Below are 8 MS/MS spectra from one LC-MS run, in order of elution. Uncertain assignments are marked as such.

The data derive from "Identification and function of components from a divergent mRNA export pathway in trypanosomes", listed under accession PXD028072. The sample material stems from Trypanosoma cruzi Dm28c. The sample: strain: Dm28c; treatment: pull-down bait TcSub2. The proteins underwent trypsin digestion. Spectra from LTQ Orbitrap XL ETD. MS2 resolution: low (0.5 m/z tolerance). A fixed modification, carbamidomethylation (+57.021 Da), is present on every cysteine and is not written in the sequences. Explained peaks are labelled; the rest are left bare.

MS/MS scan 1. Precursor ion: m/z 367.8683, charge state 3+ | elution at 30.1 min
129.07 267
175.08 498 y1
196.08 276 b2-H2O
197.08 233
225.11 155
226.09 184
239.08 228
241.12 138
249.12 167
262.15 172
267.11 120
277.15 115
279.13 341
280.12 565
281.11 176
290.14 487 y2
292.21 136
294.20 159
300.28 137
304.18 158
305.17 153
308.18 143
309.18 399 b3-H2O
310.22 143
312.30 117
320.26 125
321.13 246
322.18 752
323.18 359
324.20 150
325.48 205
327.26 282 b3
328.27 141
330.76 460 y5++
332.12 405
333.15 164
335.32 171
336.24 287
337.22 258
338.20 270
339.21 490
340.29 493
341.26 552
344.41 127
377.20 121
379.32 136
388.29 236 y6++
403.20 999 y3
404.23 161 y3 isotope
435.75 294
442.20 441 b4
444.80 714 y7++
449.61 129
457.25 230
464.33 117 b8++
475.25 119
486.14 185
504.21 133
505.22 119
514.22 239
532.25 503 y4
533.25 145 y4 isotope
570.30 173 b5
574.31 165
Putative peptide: (fo)-GKLDKELDR (85%)
Mass error: +0.4 ppm; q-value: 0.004; Measured neutral mass: 1100.583 Da

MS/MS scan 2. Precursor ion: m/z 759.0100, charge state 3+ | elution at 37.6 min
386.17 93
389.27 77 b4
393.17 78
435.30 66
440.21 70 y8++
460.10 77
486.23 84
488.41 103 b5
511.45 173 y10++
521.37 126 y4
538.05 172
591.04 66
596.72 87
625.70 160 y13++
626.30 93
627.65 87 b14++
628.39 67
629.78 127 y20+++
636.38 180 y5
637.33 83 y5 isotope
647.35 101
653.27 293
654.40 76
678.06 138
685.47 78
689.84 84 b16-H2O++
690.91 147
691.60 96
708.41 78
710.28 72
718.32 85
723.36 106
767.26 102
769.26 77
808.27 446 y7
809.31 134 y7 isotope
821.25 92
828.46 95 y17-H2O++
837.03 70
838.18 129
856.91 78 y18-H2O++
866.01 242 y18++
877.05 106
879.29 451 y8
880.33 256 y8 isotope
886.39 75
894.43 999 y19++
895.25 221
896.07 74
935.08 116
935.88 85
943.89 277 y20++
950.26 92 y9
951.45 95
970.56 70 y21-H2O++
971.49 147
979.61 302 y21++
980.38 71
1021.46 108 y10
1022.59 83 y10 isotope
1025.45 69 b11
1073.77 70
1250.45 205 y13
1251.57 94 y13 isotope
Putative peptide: FGLAVGGHNGN(deam)GGDAAAGDDSMRK (75%); FGLAVGGHN(deam)GNGGDAAAGDDSMRK (20%)
Too few site-determining ions to place the modification firmly.
Measured neutral mass: 2274.008 Da

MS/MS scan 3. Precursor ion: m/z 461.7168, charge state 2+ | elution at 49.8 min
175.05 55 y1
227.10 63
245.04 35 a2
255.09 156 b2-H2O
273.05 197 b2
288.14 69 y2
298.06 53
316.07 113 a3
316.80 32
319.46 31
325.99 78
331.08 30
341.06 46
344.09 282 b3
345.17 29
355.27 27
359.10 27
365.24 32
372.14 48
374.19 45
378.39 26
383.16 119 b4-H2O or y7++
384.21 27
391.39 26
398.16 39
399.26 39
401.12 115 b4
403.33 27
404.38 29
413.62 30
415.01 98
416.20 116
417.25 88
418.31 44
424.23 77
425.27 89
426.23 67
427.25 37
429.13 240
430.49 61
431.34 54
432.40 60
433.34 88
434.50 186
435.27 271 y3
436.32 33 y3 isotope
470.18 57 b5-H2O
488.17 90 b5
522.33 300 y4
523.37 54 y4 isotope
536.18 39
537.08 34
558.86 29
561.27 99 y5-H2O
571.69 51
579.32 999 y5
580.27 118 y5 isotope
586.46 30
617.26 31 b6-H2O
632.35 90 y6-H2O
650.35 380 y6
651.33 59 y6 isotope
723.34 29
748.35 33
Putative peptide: (ac)-DDAGSFLR (85%)
Mass error: -0.2 ppm; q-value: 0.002; Measured neutral mass: 921.419 Da

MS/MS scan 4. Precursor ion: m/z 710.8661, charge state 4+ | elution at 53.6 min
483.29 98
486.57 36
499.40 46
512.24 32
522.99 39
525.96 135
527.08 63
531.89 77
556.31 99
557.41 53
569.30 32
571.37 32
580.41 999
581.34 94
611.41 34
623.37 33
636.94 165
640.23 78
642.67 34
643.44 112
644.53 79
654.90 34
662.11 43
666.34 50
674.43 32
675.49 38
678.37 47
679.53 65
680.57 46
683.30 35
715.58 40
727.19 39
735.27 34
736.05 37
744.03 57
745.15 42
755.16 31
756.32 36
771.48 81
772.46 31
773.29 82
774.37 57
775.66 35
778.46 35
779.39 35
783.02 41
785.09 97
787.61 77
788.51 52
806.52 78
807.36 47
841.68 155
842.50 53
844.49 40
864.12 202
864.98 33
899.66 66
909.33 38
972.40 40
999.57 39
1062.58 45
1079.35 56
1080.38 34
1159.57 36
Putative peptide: unassigned
Measured neutral mass: 2839.435 Da

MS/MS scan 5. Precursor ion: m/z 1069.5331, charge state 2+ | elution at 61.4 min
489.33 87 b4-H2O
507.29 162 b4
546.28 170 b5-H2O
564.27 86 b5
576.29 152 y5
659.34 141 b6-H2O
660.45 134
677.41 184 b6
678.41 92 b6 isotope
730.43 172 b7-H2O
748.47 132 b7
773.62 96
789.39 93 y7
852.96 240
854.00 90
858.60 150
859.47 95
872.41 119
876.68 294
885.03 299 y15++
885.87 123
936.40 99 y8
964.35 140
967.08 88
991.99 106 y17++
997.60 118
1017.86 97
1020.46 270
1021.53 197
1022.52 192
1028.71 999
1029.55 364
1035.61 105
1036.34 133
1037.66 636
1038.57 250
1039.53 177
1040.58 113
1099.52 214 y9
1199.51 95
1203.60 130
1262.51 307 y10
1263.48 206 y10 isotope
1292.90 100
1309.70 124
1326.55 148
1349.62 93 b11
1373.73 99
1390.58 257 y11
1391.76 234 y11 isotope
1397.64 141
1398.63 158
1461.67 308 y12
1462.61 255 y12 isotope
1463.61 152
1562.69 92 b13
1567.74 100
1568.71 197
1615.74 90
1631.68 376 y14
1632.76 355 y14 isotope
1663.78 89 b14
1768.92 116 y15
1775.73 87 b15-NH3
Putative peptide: (ac)-LTLHGLAQYYM(ox)NVTEAQK (85%)
Mass error: +0.1 ppm; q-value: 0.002; Measured neutral mass: 2137.052 Da

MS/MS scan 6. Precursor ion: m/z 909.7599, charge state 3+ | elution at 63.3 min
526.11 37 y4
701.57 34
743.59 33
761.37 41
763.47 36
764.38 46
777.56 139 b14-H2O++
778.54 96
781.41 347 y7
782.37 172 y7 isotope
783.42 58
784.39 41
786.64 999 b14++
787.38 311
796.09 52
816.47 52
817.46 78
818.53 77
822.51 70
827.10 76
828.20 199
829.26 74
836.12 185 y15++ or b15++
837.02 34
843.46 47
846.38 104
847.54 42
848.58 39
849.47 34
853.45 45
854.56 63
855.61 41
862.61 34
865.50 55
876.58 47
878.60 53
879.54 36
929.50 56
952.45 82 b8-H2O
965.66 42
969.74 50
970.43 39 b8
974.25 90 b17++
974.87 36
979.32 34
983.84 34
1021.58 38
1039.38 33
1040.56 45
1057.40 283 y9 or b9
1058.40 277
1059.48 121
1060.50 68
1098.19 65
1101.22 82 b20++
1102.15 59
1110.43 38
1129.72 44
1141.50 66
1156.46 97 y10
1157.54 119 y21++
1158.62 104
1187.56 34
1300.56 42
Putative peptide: (ac)-AYHEQLSVSEISNAVFEPASMM(ox)TK (20%); (ac)-AYHEQLSVSEISNAVFEPASM(ox)MTK (20%)
Too few site-determining ions to place the modification firmly.
Measured neutral mass: 2726.258 Da

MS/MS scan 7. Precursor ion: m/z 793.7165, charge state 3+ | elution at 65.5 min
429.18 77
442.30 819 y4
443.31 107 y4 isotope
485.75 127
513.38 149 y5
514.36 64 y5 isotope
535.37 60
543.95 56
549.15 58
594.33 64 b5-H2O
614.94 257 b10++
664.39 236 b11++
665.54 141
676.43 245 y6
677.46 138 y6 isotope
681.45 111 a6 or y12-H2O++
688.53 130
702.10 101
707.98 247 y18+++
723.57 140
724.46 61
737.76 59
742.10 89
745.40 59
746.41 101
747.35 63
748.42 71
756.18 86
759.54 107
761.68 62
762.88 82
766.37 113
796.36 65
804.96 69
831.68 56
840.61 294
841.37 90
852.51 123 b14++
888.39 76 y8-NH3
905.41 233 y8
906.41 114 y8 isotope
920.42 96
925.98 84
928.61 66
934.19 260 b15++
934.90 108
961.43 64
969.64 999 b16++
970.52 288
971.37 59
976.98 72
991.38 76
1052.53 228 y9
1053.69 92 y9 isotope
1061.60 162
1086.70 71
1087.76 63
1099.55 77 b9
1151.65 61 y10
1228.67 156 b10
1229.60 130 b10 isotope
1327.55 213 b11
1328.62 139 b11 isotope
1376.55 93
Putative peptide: (fo)-MVPQKPMCVEVFNDYAPLGR (35%)
Measured neutral mass: 2378.128 Da

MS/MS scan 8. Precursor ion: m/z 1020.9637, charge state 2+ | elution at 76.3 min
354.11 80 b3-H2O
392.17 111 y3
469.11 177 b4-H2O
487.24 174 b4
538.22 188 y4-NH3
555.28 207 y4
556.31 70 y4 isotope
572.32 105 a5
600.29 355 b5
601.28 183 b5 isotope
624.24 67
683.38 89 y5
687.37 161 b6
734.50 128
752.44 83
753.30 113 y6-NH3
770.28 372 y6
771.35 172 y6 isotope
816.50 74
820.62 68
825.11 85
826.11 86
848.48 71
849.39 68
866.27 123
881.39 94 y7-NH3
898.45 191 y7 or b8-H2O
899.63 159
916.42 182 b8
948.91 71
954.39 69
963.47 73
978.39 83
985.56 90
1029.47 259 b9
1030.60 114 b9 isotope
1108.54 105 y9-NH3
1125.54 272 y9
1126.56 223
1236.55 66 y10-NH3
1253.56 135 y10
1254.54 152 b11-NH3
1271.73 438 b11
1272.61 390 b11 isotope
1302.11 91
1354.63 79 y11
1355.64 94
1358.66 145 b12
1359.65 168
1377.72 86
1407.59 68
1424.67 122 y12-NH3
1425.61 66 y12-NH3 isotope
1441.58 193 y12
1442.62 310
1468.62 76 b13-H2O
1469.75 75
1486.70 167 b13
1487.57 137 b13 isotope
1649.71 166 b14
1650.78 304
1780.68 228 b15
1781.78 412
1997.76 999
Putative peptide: (fo)-ELTDISTQLNQSQYMNQ (80%); ELT(fo)DISTQLNQSQYMNQ (5%)
Too few site-determining ions to place the modification firmly.
Measured neutral mass: 2039.913 Da